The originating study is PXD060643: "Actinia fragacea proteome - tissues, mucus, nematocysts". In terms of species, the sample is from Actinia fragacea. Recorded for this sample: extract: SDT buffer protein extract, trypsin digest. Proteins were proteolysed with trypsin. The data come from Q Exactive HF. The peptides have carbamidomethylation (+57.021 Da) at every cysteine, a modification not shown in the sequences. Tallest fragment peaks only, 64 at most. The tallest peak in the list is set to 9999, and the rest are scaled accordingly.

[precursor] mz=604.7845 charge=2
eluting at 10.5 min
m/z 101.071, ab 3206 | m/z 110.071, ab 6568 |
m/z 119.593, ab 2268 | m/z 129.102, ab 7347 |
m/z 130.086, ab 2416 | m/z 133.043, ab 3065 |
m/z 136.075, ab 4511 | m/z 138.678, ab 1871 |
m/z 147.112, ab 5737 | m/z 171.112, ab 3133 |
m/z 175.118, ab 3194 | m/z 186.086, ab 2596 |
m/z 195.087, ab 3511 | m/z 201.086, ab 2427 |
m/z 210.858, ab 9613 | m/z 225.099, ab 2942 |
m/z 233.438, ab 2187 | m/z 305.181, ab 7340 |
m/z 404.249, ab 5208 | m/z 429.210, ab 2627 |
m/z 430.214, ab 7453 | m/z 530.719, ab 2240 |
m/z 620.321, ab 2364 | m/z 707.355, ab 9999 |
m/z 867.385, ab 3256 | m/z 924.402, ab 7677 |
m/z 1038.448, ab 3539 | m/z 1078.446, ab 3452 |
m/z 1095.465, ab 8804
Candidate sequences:
1. IGNGCSSEVGTK, 0.99
Chemical formula: C47H81N15O20S | Calculated mass: 1207.5503 Da | Error: +3.4 ppm | Share of listed intensity explained: 56% | Cleavages seen: 9 of 11 | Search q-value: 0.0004
Marked peaks:
mz,ion
707.355,y(7)
1095.465,y(11)
924.402,y(9)
129.102,y(1)-H2O
305.181,y(3)
147.112,y(1)
404.249,y(4)
1038.448,y(10)
1078.446,y(11)-NH3
867.385,y(8)
171.112,b(2)
133.043,imm. C(cam)
130.086,y(1)-NH3
620.321,y(6)